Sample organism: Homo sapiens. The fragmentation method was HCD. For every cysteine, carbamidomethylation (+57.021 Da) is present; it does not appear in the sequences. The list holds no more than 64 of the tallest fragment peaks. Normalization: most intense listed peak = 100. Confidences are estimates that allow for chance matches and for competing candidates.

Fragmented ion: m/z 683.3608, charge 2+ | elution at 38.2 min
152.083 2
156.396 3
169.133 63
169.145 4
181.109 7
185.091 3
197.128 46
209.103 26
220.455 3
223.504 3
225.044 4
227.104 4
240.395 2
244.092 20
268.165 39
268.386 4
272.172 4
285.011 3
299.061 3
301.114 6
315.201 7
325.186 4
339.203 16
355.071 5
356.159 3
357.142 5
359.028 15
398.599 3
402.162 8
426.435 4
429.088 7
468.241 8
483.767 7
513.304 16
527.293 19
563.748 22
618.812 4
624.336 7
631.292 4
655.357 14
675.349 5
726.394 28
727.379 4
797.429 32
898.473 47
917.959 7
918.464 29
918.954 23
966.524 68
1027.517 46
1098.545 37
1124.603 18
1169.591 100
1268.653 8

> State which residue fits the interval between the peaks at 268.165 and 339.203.
A residue mass of 71.037, that of alanine (A), matches the observed gap of 71.038.

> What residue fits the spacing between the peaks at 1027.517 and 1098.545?
The spacing comes out at 71.028. That corresponds to alanine (A), residue mass 71.037.

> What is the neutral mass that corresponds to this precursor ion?
Subtract 1.00728 from the m/z and multiply the result by 2: 1364.707 Da.

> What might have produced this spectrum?
PVAAETAAQGPTPR (0.99)

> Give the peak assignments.
169.133 → a(2)
197.128 → b(2)
268.165 → b(3)
272.172 → y(2)
339.203 → b(4)
468.241 → b(5)
527.293 → y(5)
655.357 → y(6)
726.394 → y(7)
797.429 → y(8)
898.473 → y(9)
1027.517 → y(10)
1098.545 → y(11)
1169.591 → y(12)
1268.653 → y(13)